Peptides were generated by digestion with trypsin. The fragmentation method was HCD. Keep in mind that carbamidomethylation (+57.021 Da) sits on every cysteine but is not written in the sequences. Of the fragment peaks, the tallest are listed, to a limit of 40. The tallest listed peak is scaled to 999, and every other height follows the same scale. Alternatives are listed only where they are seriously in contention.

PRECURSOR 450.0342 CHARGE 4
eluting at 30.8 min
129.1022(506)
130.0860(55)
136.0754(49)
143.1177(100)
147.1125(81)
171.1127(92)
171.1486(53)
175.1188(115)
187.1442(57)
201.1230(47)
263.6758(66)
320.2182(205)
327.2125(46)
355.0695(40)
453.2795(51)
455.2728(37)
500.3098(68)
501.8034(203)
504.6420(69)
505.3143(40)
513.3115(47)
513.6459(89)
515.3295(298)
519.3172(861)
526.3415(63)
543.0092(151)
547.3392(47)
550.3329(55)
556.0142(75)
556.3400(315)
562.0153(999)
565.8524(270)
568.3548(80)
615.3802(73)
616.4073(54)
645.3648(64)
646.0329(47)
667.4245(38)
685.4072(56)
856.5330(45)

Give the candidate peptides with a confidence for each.
LGLRQVTGVTRVTIRK
Reliability: 0.99
Competing matches: nothing close

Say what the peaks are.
[(147.11, "y1"), (616.41, "y5"), (515.33, "y9^2"), (565.85, "y10^2"), (453.28, "y12^3"), (505.31, "y13^3"), (543.01, "y14^3"), (562.02, "y15^3"), (171.11, "b2"), (568.35, "b5"), (667.42, "b6"), (513.31, "b10^2"), (129.10, "y1-H2O"), (130.09, "y1-NH3"), (856.53, "y7-NH3"), (143.12, "a2"), (201.12, "int(VT)"), (327.21, "int(GLR)"), (455.27, "int(GLRQ)")]

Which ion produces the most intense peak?
m/z: 562.0153 | Ion: y15^3 | Description: the last 15 residues (GLRQVTGVTRVTIRK), charge 3+

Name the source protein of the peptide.
Nascent polypeptide-associated complex subunit alpha (NACA, Q13765), residues 83 to 98.

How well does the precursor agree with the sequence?
By calculation the m/z is 450.0350, which means an error of -1.7 ppm.

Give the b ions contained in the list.
b2, b5, b6 and b10.